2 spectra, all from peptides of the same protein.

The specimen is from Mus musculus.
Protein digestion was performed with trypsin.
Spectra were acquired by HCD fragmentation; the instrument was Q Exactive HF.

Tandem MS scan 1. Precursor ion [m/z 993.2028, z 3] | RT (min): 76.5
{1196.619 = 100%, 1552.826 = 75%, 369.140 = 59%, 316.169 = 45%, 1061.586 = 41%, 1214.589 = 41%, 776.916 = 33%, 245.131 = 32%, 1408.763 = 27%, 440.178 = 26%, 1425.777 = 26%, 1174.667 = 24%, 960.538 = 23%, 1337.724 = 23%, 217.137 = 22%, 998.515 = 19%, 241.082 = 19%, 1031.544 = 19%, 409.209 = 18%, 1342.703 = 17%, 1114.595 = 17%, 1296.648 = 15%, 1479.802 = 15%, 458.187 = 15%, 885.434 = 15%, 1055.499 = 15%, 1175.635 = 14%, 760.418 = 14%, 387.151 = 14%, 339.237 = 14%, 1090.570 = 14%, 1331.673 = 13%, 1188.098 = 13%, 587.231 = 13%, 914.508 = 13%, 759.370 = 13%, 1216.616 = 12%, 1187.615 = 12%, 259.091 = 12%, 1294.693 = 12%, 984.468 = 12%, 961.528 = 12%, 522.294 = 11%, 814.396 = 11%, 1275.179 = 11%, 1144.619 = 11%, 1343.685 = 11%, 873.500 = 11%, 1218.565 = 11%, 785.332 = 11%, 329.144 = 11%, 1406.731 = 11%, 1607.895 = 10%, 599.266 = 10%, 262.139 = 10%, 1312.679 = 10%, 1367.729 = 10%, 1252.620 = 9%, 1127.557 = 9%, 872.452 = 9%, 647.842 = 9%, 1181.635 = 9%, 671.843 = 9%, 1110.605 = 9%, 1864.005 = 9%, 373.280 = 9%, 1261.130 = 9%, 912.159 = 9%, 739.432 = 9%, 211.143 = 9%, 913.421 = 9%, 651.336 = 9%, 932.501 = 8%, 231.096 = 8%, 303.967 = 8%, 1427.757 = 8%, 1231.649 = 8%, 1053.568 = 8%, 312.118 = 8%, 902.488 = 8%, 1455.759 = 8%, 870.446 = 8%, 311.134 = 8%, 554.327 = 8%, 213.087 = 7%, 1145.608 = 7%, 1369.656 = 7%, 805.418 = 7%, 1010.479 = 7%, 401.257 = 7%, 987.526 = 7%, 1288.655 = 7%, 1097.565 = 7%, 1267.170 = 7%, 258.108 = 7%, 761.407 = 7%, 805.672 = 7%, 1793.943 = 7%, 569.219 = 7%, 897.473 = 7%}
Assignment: LMALSNEIKNPTIPLKSELAYEIFDK [confident]
Assignments: a2 = 217.137, b2 = 245.131, y2 = 262.139, b3 = 316.169, int PLK = 339.237, y3 = 409.209, y4 = 522.294, b12-H2O²⁺ = 647.842, y5 = 651.336, y11²⁺ = 671.843, b7 = 759.370, y13²⁺ = 776.916, y6 = 814.396, b8 = 872.452, b16-H2O²⁺ = 873.500, y7 = 885.434, y16²⁺ = 932.501, parent-NH3³⁺ = 987.526, y8 = 998.515, y18²⁺ = 1053.568, b10-NH3 = 1097.565, b10 = 1114.595, y9 = 1127.557, y10 = 1214.589, y21²⁺ = 1231.649, y22²⁺ = 1275.179, b12-H2O = 1294.693, b12 = 1312.679, y11 = 1342.703, b13-NH3 = 1408.763, b13 = 1425.777, y12 = 1455.759, y13 = 1552.826, y16 = 1864.005
Probably mixed in: EEQAEPDGTEVADKAAYLTSLNSADLLK/3 at m/z 993.48, with b2 = 259.091, y3 = 373.280, b3 = 387.151, b4 = 458.187, b5 = 587.231, y7 = 760.418, y9 = 960.538, y10 = 1061.586, y11 = 1174.667, y12 = 1337.724, y14 = 1479.802, y15 = 1607.895

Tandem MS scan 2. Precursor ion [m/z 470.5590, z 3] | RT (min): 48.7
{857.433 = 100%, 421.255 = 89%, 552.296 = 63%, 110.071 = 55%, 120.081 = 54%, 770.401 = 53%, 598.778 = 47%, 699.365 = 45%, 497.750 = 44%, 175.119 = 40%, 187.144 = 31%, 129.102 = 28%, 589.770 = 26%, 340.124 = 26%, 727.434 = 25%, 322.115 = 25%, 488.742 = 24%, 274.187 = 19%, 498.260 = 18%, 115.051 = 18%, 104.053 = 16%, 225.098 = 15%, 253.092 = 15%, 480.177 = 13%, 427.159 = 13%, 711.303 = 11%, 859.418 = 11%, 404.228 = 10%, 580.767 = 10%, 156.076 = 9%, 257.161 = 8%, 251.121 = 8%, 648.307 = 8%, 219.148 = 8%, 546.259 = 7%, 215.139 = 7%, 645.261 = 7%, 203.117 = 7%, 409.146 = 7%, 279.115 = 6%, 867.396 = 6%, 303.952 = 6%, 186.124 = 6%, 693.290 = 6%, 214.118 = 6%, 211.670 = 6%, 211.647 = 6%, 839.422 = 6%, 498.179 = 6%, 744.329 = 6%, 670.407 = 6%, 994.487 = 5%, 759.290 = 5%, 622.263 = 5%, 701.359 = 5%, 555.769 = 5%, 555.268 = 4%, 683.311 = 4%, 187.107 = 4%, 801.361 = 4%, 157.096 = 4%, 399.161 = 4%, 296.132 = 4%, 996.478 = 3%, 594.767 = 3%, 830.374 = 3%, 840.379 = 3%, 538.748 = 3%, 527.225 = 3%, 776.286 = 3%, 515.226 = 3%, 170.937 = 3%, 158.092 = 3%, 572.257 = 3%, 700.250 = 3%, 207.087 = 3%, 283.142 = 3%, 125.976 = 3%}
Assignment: GGVSDHSAFMFVR [confident]
Assignments: Imm-M = 104.053, Imm-H = 110.071, b2 = 115.051, Imm-F = 120.081, int GV-CO = 129.102, int GV = 157.096, y1-NH3 = 158.092, y1 = 175.119, a3 = 186.124, int VS = 187.107, int HS-H2O = 207.087, b3 = 214.118, int HS = 225.098, int FM-CO = 251.121, int DH = 253.092, y2-NH3 = 257.161, y2 = 274.187, int FM = 279.115, b4-H2O = 283.142, int SDH-H2O = 322.115, int SDH = 340.124, y3-NH3 = 404.228, y3 = 421.255, int SDHS = 427.159, y8-H2O²⁺ = 488.742, y8²⁺ = 497.750, y9-H2O²⁺ = 546.259, y4 = 552.296, y9²⁺ = 555.268, y9²⁺ iso1 = 555.769, y10-H2O²⁺ = 589.770, y10²⁺ = 598.778, b7-H2O = 622.263, y11²⁺ = 648.307, a8 = 683.311, b8-H2O = 693.290, y5 = 699.365, b8 = 711.303, y6 = 770.401, y7-H2O = 839.422, y7 = 857.433, y8 = 994.487

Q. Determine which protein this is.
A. Myomesin 2 (Myom2, Q14BI5).

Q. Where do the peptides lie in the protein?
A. GGVSDHSAFMFVR (361-373), LMALSNEIKNPTIPLKSELAYEIFDK (1004-1029).

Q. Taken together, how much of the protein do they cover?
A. Covered residues: 39/1463 (3%).